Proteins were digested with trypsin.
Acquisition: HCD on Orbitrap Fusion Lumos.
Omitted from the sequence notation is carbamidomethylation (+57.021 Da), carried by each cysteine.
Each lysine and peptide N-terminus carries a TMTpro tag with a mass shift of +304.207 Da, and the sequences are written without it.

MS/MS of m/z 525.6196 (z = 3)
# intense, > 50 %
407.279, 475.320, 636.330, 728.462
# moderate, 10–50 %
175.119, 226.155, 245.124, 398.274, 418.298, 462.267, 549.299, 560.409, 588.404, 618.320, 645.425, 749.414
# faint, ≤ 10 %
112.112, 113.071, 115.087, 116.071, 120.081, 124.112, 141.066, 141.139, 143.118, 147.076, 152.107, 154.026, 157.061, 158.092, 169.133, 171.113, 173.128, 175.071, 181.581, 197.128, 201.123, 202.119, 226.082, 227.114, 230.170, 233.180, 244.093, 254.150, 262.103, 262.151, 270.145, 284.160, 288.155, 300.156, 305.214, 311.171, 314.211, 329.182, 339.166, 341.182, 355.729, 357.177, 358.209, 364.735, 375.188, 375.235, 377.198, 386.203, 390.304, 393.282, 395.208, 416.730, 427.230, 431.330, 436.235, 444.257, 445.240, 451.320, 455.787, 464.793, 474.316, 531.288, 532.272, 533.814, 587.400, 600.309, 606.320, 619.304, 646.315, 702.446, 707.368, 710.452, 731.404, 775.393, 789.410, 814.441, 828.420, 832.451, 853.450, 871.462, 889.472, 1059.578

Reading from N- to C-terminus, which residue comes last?
Arginine, written R.

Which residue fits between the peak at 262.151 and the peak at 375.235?
The residue mass of leucine or isoleucine (L/I) is 113.084, which matches the gap of 113.084.

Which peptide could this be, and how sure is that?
{"LGLGT[Phospho]LSSSLSR": "almost certain"}

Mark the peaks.
m/z 143.118: GL-CO internal
m/z 147.076: SS-CO internal
m/z 157.061: SS-H2O internal
m/z 158.092: y1-NH3
m/z 171.113: GL internal
m/z 173.128: LS-CO internal
m/z 175.071: SS internal
m/z 175.119: y1
m/z 201.123: LS internal
m/z 244.093: SSS-H2O internal
m/z 245.124: y2-NH3
m/z 262.103: SSS internal
m/z 262.151: y2
m/z 270.145: LSS-H2O internal
m/z 288.155: LSS internal
m/z 305.214: tag ion
m/z 358.209: y3-NH3
m/z 375.188: LSSS internal
m/z 375.235: y3
m/z 390.304: a1
m/z 416.730: y8-H3PO4++
m/z 418.298: b1
m/z 444.257: y4-H2O
m/z 445.240: y4-NH3
m/z 462.267: y4
m/z 475.320: b2
m/z 531.288: y5-H2O
m/z 532.272: y5-NH3
m/z 549.299: y5
m/z 560.409: a3
m/z 588.404: b3
m/z 618.320: y6-H2O
m/z 619.304: y6-NH3
m/z 636.330: y6
m/z 645.425: b4
m/z 728.462: b5-H3PO4
m/z 731.404: y7-H2O
m/z 749.414: y7
m/z 832.451: y8-H3PO4
m/z 889.472: y9-H3PO4
m/z 1059.578: y11-H3PO4

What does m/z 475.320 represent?
m/z: 475.320 | Ion: b2 | Description: the first 2 residues (LG), charge 1+

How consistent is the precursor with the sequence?
-2.0 ppm, based on a calculated m/z of 525.6207.

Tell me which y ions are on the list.
y1, y2, y3, y4, y5, y6 and y7.